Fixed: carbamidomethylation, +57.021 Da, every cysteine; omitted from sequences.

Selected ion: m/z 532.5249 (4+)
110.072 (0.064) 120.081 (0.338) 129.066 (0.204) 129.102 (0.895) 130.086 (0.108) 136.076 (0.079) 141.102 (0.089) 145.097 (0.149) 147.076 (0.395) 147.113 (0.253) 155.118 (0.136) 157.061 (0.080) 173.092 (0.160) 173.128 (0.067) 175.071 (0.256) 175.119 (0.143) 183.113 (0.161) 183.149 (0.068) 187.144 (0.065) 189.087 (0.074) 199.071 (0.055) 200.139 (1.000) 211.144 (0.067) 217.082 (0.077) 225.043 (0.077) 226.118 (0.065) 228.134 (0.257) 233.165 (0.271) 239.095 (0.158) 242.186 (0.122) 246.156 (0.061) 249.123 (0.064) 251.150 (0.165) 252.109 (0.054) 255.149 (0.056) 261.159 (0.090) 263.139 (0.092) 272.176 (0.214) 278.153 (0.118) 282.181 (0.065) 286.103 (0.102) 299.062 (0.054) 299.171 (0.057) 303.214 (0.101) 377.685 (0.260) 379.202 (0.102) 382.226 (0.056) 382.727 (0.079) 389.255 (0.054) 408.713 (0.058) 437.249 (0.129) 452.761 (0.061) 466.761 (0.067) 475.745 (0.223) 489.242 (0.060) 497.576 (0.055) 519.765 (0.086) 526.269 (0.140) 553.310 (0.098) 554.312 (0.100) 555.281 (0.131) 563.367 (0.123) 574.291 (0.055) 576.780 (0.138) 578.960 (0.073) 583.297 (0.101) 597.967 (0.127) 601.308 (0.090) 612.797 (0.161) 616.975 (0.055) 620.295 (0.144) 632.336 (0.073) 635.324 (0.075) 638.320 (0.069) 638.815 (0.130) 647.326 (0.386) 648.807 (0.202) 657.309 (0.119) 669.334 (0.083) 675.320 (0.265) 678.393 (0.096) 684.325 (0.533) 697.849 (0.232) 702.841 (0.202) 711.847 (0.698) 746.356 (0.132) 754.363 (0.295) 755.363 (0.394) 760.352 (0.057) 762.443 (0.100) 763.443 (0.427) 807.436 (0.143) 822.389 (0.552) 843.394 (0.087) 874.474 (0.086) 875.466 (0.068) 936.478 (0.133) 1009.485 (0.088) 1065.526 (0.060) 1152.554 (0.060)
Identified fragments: 175.119 is y1; 303.214 is y2; 632.336 is y5; 875.466 is y7; 519.765 is y8^2; 555.281 is y9^2; 612.797 is y10^2; 669.334 is y11^2; 697.849 is y12^2; 261.159 is b2; 684.325 is b11^2; 675.320 is b11-H2O^2; 233.165 is a2; 120.081 is Imm-F; 136.076 is Imm-Y
Suggested sequence: LFETK[+114.0429]GLDAYDKEEAKR
Confidence: near certain
Mods: a diglycine remnant of ubiquitin on K5 | Calculated monoisotopic mass: 2126.0644 Da | Precursor error: +2.9 ppm | Explained intensity: 17% | Bond coverage: 11 of 16 | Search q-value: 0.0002 | Species: Phaffia rhodozyma | Residues the ladder does not order: L1-F2, E3-K5, E13-A15

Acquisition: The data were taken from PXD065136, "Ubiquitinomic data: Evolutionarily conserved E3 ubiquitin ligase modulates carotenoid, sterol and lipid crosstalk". The sample derives from Phaffia rhodozyma. Recorded for this sample: strain: CBS 6938; genotype: wild type; material: cells; time: 12 h culture; extract: K-ε-GG ubiquitin remnant peptide enrichment. Enzyme: trypsin. Instrument: Q Exactive HF-X, HCD.